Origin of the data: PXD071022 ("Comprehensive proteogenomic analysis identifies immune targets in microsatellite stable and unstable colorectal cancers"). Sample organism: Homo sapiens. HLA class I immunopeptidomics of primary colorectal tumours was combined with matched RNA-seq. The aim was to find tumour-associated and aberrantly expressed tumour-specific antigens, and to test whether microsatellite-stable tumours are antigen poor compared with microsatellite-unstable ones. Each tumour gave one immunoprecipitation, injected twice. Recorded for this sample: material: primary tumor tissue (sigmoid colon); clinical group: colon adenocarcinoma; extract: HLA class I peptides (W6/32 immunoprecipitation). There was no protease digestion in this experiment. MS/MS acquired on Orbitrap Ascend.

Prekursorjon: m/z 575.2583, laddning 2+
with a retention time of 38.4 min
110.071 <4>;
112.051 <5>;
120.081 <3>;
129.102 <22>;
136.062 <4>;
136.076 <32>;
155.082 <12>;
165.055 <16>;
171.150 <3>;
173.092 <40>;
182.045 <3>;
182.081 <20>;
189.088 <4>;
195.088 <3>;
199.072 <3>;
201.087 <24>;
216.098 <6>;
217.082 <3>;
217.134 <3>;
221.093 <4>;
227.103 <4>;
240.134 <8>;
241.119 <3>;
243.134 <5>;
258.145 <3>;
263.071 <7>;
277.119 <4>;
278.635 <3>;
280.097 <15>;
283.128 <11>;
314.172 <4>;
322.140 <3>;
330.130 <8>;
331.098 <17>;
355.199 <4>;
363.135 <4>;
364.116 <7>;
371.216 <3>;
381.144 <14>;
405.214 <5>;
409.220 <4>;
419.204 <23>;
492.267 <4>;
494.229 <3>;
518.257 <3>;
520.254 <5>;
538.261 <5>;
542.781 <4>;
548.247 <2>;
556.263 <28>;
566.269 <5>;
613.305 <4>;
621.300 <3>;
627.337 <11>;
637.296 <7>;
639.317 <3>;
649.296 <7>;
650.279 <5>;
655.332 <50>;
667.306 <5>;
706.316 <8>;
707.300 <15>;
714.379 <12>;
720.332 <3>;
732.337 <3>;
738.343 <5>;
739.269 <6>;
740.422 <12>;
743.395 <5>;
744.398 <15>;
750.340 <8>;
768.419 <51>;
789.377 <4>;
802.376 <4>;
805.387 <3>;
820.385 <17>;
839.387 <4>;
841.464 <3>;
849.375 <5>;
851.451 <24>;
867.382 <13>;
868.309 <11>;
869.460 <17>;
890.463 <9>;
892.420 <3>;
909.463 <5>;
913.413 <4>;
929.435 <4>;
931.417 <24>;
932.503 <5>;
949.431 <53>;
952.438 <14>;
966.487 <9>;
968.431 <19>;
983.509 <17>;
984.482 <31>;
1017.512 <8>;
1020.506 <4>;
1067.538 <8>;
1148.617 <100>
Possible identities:
1) AEELGHTETY	99%
Modifications: none
Elemental formula: C49H72N12O20
Precursor mass error: +3.0 ppm
Share of listed intensity explained: 29%
Cleavages seen: 8 of 9
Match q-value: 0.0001
Protein match: Protein strawberry notch homolog 2 (SBNO2, Q9Y2G9)
Residues: 193-202
Neutral mass: 1148.502 Da
Residues whose order the peaks leave open: A1-E2
Fragment assignments: 110.071 is immonium H | 136.076 is immonium Y | 173.092 is a2 | 182.081 is y1 | 201.087 is b2 | 283.128 is y2 | 330.130 is b3 | 409.220 is int(LGHT) | 637.296 is b6 | 650.279 is y5 | 707.300 is y6 | 720.332 is b7-H2O | 738.343 is b7 | 802.376 is y7-H2O | 820.385 is y7 | 839.387 is a8 | 849.375 is b8-H2O | 867.382 is b8 | 931.417 is y8-H2O | 949.431 is y8 | 968.431 is b9
Probable co-eluting peptide: RFDHVITNM[Oxidation] (2+, m/z 574.78): 280.097 is y2 | 381.144 is y3 | 419.204 is b3 | 494.229 is y4 | 556.263 is b4 | 655.332 is b5 | 768.419 is b6 | 869.460 is b7 | 983.509 is b8